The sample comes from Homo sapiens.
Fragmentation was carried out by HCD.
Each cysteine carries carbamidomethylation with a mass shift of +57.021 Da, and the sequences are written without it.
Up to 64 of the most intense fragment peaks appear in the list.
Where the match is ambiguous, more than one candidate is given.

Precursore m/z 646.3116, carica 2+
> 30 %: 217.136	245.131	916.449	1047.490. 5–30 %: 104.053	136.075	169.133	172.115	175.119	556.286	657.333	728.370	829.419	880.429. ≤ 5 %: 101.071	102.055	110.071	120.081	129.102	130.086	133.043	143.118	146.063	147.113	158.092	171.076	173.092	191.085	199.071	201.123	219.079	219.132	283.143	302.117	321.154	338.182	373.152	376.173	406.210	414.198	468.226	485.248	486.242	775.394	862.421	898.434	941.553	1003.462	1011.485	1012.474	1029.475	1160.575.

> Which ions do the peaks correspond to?
175.119 y1 +R
338.182 y2 +Y
485.248 y3 +F
556.286 y4 +A
657.333 y5 +T
728.370 y6 +A
829.419 y7 +T
916.449 y8 +S
1047.490 y9 +M
1160.575 y10 +L
245.131 b2 +ML
376.173 b3 +M
158.092 y1-NH3
321.154 y2-NH3
468.226 y3-NH3
406.210 y7-H2O++
898.434 y8-H2O
1029.475 y9-H2O
217.136 a2
173.092 int(TA)
191.085 int(MS-CO)
219.079 int(MS)
104.053 immonium M
120.081 immonium F
136.075 immonium Y

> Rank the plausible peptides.
MLMSTATAFYR
Certainty: very high, 99%

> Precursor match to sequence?
Calc. m/z 646.3123, error -1.1 ppm.

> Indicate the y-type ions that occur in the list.
y1, y2, y3, y4, y5, y6, y7, y8, y9 and y10.